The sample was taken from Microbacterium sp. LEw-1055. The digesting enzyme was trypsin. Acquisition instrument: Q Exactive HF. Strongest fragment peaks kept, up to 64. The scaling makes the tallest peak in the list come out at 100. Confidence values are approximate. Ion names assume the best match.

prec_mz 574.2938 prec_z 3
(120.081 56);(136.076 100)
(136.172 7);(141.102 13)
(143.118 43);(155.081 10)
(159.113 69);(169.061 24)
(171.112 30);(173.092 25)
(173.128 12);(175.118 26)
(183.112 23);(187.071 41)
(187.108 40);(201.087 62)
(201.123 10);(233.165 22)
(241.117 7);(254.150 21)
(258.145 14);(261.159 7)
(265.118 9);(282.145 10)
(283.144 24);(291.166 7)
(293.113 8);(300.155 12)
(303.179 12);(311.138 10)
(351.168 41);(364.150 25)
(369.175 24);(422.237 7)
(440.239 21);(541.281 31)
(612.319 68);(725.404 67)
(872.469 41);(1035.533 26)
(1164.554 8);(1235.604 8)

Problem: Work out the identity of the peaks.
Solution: y1 +R 175.118 | y3 +GA 303.179 | y4 +H 440.239 | y5 +T 541.281 | y6 +A 612.319 | y7 +I 725.404 | y8 +F 872.469 | y9 +Y 1035.533 | y11 +AE 1235.604 | b2 +EG 187.071 | b3 +L 300.155 | b2-H2O 169.061 | b3-H2O 282.145 | b4-H2O 369.175 | int(GL-CO) 143.118 | int(AT-H2O) 155.081 | int(SV-CO) 159.113 | int(GL) 171.112 | int(AT) 173.092 | int(LS-CO) 173.128 | int(LS-H2O) 183.112 | int(SV) 187.108 | int(AE) 201.087 | int(LS) 201.123 | int(FI-CO) 233.165 | int(GLS) 258.145 | int(FI) 261.159 | int(EY-CO) 265.118 | int(YF-CO) 283.144 | int(EY) 293.113 | int(YF) 311.138 | int(AEY) 364.150 | imm(F) 120.081 | imm(Y) 136.076

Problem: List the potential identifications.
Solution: EGLSVAEYFIATHGAR
Confidence in the match: secure, 99%

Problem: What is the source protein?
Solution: DNA-directed RNA polymerase subunit beta' (rpoC, A0A147F9T3, Microbacterium testaceum), residues 825 to 840.

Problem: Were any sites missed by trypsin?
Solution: No.

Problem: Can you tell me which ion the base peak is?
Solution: The ion imm(Y) gives the peak at m/z 136.076; it corresponds to the immonium ion of tyrosine.